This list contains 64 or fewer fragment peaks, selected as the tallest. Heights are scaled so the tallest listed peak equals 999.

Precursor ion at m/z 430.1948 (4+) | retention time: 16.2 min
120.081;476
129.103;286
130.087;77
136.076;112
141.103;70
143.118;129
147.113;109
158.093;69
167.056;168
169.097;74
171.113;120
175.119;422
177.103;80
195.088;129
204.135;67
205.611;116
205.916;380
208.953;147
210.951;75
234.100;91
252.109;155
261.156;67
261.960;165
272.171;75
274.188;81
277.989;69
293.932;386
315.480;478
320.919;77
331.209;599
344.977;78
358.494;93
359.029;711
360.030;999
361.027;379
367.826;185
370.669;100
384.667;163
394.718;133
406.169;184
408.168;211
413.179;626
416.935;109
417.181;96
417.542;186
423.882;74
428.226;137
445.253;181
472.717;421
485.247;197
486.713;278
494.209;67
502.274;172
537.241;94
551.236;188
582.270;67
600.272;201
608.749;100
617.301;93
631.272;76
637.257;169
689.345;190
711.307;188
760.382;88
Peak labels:
m/z 175.119: y1 +R
m/z 274.188: y2 +V
m/z 331.209: y3 +G
m/z 445.253: y4 +N
m/z 502.274: y5 +G
m/z 617.301: y6 +D
m/z 252.109: b3 +GGH
m/z 631.272: b8
m/z 384.667: b9^2+ +H
m/z 413.179: b10^2+ +G
m/z 486.713: b11^2+ +F
m/z 551.236: b12^2+ +E
m/z 367.826: b12^3+
m/z 608.749: b13^2+ +D
m/z 406.169: b13^3+
m/z 637.257: b14^2+ +G
m/z 158.093: y1-NH3
m/z 428.226: y4-NH3
m/z 485.247: y5-NH3
m/z 600.272: y6-NH3
m/z 234.100: b3-H2O
m/z 120.081: imm F
Rank 1: GGHGGGHAHGFEDGNGVR
Estimated confidence: almost certain
Bonds covered: 11 of 17
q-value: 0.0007
Protein's organism: Pristionchus pacificus
Measured neutral mass: 1716.750 Da

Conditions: Species listed for the study: Caenorhabditis briggsae and Pristionchus pacificus. Protein digestion was performed with trypsin. Run on Q Exactive Plus, fragmented with HCD.